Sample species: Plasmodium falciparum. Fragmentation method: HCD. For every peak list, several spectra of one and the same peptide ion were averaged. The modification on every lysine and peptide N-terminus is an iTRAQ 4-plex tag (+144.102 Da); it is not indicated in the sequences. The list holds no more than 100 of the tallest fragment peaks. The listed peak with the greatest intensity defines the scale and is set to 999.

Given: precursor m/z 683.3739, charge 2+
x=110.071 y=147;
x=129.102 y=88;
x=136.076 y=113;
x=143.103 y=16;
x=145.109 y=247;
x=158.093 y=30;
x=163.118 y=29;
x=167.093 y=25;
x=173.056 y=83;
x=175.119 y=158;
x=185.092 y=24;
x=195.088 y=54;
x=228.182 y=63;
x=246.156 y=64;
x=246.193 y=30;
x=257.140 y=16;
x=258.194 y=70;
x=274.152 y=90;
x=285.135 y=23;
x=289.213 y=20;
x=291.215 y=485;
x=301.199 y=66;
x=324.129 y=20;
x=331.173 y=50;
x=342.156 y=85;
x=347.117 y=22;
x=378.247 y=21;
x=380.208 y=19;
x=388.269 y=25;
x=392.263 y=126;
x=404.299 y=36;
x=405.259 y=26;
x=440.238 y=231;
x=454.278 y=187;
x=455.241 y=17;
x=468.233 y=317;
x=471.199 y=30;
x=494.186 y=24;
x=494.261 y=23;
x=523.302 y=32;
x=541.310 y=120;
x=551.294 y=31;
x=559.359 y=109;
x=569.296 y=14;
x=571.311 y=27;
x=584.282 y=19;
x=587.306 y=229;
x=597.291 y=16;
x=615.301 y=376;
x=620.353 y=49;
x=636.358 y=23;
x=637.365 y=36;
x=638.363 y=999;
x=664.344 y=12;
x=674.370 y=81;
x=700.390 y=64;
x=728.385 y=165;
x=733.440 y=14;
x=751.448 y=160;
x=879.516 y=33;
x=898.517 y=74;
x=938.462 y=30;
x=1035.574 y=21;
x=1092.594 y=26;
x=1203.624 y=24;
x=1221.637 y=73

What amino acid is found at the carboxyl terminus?
Residue: lysine (K).

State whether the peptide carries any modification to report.
Modifications to report: none.

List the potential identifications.
EGHFIPSYK
Assignment confidence: high

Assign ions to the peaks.
mz,ion
110.071,H immonium
136.076,Y immonium
145.109,tag ion
167.093,internal GH-CO
185.092,internal PS
195.088,internal GH
246.156,a1+
257.140,internal HF-CO
274.152,b1+
285.135,internal HF
291.215,y1+
331.173,b2+
342.156,internal GHF
440.238,a3+
454.278,y2+
455.241,internal GHFI
468.233,b3+
523.302,y3-H2O+
541.310,y3+
587.306,a4+
597.291,b4-H2O+
615.301,b4+
620.353,y4-H2O+
638.363,y4+
674.370,precursor-H2O++
700.390,a5+
728.385,b5+
733.440,y5-H2O+
751.448,y5+
898.517,y6+
1035.574,y7+
1092.594,y8+

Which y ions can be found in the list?
y1, y2, y3, y4, y5, y6, y7 and y8.

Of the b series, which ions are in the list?
b1, b2, b3, b4 and b5.

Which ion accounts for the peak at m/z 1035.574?
Assignment for m/z 1035.574: y7+, i.e. the last 7 residues (HFIPSYK), charge 1+.